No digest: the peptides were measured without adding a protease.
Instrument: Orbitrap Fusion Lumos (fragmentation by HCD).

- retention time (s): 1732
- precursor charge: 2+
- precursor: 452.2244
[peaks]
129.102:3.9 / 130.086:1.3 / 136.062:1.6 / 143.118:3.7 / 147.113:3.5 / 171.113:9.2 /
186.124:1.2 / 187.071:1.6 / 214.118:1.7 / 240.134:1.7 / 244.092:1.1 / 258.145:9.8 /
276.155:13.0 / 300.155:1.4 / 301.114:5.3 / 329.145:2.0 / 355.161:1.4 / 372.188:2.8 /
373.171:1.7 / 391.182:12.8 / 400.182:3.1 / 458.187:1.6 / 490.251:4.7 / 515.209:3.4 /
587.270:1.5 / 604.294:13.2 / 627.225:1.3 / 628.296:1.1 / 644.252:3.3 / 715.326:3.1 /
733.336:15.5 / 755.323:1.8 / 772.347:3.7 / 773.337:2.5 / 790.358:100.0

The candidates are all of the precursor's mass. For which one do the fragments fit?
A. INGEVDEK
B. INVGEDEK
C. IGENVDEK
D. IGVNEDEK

C.

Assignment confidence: 99%
Assigned peaks: y1 147.113, y2 276.155, y3 391.182, y4 490.251, y5 604.294, y6 733.336, y7 790.358, b2 171.113, b3 300.155, b6 628.296, y1-H2O 129.102, y1-NH3 130.086, y2-H2O 258.145, y3-H2O 373.171, y5-NH3 587.270, y6-H2O 715.326, y7-H2O 772.347, y7-NH3 773.337, a2 143.118, int(NV-CO) 186.124, int(GE) 187.071, int(NV) 214.118, int(EN) 244.092, int(GEN) 301.114, int(NVD) 329.145, int(GENV) 400.182, int(ENVD) 458.187